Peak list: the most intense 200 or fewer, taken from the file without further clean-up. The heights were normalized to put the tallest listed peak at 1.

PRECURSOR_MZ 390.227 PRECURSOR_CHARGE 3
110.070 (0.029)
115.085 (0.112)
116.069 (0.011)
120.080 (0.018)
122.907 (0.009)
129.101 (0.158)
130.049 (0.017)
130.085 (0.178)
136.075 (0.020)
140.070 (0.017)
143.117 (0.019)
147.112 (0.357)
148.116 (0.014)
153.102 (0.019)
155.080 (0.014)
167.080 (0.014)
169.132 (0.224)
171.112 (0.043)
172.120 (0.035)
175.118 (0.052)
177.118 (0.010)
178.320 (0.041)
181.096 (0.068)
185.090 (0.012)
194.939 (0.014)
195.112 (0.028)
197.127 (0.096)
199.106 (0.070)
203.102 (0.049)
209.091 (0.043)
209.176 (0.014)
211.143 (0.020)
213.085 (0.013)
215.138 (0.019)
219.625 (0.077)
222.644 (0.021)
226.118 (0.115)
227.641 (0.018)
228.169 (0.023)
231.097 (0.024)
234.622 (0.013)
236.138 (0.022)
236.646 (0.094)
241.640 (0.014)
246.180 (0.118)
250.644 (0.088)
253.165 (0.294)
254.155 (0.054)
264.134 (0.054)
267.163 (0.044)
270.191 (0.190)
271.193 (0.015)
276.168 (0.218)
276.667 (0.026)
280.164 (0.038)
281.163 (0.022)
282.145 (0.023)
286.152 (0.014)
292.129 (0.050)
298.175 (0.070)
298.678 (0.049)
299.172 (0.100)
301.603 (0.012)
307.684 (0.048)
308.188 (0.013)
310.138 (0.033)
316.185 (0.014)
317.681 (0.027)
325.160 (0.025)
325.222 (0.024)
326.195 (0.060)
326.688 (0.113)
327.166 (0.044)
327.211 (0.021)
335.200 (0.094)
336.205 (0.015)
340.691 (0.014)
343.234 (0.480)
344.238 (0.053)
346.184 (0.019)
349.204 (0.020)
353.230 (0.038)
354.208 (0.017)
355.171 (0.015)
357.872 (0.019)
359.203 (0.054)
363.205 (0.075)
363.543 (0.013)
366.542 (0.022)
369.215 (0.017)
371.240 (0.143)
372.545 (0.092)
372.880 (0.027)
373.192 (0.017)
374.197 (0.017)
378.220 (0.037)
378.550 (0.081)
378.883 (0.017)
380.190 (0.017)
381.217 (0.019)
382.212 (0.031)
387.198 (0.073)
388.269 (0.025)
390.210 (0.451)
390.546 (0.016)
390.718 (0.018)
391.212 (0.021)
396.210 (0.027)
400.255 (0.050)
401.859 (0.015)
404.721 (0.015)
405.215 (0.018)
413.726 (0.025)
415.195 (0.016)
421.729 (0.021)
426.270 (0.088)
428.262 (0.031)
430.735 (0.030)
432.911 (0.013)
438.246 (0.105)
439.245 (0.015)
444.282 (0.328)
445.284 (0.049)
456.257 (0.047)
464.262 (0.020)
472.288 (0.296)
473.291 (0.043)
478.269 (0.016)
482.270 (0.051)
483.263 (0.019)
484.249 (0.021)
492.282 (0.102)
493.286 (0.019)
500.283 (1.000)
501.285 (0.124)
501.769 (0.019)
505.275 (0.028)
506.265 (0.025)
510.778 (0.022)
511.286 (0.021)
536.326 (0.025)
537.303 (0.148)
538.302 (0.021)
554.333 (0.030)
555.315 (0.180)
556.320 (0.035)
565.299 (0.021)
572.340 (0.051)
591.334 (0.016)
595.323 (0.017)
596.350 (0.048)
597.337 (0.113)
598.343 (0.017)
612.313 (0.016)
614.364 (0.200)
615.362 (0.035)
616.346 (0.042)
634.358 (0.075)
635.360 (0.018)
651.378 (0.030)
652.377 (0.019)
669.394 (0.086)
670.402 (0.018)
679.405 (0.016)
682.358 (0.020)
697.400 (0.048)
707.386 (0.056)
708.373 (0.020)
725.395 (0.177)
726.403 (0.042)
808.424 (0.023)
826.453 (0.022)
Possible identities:
#1 LRTEPQTPVK (prob. 99%)
Mods: none; Calculated mass: 1167.6612 Da; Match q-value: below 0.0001; Termini: one end was not made by the enzyme; Residues the ladder does not order: L1-R2
Peak annotations:
y1-H2O 129.101
y1-NH3 130.085
y1 147.112
y1 isotope 148.116
internal PV-CO 169.132
internal TP-CO 171.112
y3 2+ 172.120
b3-H2O 2+ 177.118
internal TP-H2O 181.096
internal PV 197.127
internal TP 199.106
internal TE-CO 203.102
internal TE-H2O 213.085
y4 2+ 222.644
internal PQ 226.118
y2-H2O 228.169
internal TE 231.097
b4-H2O 2+ 241.640
y2 246.180
b4 2+ 250.644
b2-NH3 253.165
b2 270.191
b2 isotope 271.193
internal TPV-H2O 280.164
internal TPV 298.175
b5 2+ 299.172
y3-H2O 325.222
y6-H2O 2+ 326.195
y6-NH3 2+ 326.688
internal PQT 327.166
y6 2+ 335.200
y3 343.234
y3 isotope 344.238
b3-H2O 353.230
b3-NH3 354.208
b6 2+ 363.205
b3 371.240
internal RTE 387.198
b7-H2O 2+ 404.721
b7-NH3 2+ 405.215
b7 2+ 413.726
y4-H2O 426.270
y4 444.282
y4 isotope 445.284
a4 472.288
a4 isotope 473.291
b4-H2O 482.270
b4-NH3 483.263
internal RTEP 484.249
b4 500.283
b4 isotope 501.285
y5-H2O 554.333
y5-NH3 555.315
y5-NH3 isotope 556.320
y5 572.340
b5 597.337
b5 isotope 598.343
y6-H2O 651.378
y6-H2O isotope 652.377
y6 669.394
y6 isotope 670.402
a6 697.400
b6-H2O 707.386
b6-NH3 708.373
b6 725.395
b6 isotope 726.403
b7-H2O 808.424
b7 826.453

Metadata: The study covers Yarrowia lipolytica and Rhodotorula toruloides. Sample conditions: strain: IFO0880; material: cells; method: label-free data-dependent acquisition, Orbitrap Fusion Lumos. Proteins were digested with trypsin. Precursor fragmentation: HCD.